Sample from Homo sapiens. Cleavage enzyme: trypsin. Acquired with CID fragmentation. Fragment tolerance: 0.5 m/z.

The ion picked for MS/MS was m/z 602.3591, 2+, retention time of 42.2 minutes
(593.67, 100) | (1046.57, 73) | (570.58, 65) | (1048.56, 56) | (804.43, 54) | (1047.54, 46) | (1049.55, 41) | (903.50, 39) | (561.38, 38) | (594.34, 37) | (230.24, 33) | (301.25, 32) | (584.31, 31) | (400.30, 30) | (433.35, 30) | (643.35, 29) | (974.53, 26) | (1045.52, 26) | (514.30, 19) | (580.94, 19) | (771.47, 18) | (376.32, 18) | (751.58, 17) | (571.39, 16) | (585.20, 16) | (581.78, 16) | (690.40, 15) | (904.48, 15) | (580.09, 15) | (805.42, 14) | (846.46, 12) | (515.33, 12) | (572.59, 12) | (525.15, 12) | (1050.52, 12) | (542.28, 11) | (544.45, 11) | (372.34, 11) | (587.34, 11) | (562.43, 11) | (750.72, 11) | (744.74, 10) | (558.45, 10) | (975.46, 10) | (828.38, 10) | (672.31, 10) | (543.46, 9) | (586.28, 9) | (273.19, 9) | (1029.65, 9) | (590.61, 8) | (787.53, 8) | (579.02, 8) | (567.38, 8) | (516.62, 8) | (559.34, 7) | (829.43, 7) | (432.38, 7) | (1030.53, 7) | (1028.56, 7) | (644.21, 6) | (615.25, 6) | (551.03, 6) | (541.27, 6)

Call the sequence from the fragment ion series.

The precursor is at m/z 602.3591, its charge is 2+, and its neutral mass is 1202.704 Da.

The y ions, taken from the C-terminus, build up from water plus a proton (19.018):
y1 376.32: +357.30 = K(+229.16)
y2 433.35: +57.03 = G
y3 561.38: +128.03 = Q
y4 690.40: +129.02 = E
y5 804.43: +114.03 = N
y6 903.50: +99.07 = V
Beyond the last y ion, up to the whole peptide (MH+): 300.21 = A with the terminal +229.16

b series, N-terminal residue first, counted from a proton (1.007):
b1 301.25: +300.24 = A with the terminal +229.16
b2 400.30: +99.05 = V
b3 514.30: +114.00 = N
b4 643.35: +129.05 = E
b5 771.47: +128.12 = Q
b6 828.38: +56.91 = G
The gap from the last b ion to the whole peptide (MH+, less water) is 357.32, which corresponds to K(+229.16)

Spectrum assigned to [TMT6plex]-AVNEQGK[TMT6plex] (calc. 1202.702 Da).

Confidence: 0.99
Peak annotations: 593.67 p-H2O²⁺, 804.43 y5, 903.50 y6, 561.38 y3, 594.34 p-NH3²⁺, 301.25 b1, 400.30 b2, 433.35 y2, 643.35 b4, 514.30 b3, 771.47 b5, 376.32 y1, 690.40 y4, 904.48 y6 isotope, 805.42 y5 isotope, 372.34 a2, 562.43 y3 isotope, 828.38 b6, 273.19 a1, 644.21 b4 isotope